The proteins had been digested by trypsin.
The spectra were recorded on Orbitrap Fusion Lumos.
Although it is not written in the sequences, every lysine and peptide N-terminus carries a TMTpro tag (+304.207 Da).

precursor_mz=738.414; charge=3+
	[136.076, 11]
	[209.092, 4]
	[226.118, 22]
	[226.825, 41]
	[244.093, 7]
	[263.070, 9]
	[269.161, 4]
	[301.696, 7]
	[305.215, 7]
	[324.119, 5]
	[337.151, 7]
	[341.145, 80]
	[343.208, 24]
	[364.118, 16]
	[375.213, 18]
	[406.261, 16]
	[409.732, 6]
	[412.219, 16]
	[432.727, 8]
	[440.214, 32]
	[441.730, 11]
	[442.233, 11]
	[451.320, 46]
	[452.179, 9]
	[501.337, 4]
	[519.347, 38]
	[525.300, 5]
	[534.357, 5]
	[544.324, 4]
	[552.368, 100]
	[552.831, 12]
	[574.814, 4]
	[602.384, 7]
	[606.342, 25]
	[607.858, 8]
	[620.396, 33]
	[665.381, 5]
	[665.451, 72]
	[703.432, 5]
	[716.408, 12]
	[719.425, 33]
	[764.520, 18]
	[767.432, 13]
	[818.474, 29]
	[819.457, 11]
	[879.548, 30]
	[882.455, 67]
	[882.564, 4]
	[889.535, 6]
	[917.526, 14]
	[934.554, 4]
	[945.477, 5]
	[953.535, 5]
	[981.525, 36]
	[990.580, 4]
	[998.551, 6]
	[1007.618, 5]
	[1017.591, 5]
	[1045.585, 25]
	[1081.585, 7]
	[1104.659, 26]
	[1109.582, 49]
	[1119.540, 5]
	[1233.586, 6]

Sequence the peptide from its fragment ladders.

The precursor at m/z 738.414, charge 3+, has a neutral mass of 2212.220 Da.

Series: y; read from: C-terminus; start: water plus a proton (19.018):
y1 451.320: +432.302 = K(+304.21)
y2 552.368: +101.048 = T
y3 665.451: +113.083 = L/I
y4 764.520: +99.069 = V
y5 879.548: +115.028 = D
y7 1104.659: +225.111 = a gap (could be P + Q, in either order)
MH+ exceeds the last y ion by 1108.57, corresponding to a gap, left open

Start at 1.007 (a proton) and follow the b series from the N-terminus:
b1 406.261: +405.254 = T with the terminal +304.21
b2 519.347: +113.086 = L/I
b3 620.396: +101.049 = T
b4 767.432: +147.036 = M(+15.99)
b5 882.455: +115.023 = D
b6 981.525: +99.070 = V
b7 1109.582: +128.057 = Q

Putting the steps together: TLTM[Oxidation]DVQ<gap 225.111>DVLTK. This is not a full sequence. Read L as L or I.

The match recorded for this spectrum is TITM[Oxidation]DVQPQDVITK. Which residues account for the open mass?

225.111 = PQ (calculated 225.111)
The peptide's calculated mass is 2212.227 Da.

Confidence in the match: almost certain, 99%
Annotation:
int QP 226.118
int QD 244.093
int M[Oxidation]D 263.070
intact tag 305.215
int PQD 341.145
int TM[Oxidation]D 364.118
b1 406.261
int DVQP 440.214
y1 451.320
b2-H2O 501.337
b2 519.347
y2-H2O 534.357
y7-NH3 2+ 544.324
y2 552.368
y7 2+ 552.831
b3-H2O 602.384
y8-H2O 2+ 607.858
b3 620.396
y3 665.451
b4-CH4SO 703.432
y4 764.520
b4 767.432
y5 879.548
b5 882.455
b6-CH4SO 917.526
a6 953.535
b6 981.525
y6-NH3 990.580
b7-CH4SO 1045.585
a7 1081.585
y7 1104.659
b7 1109.582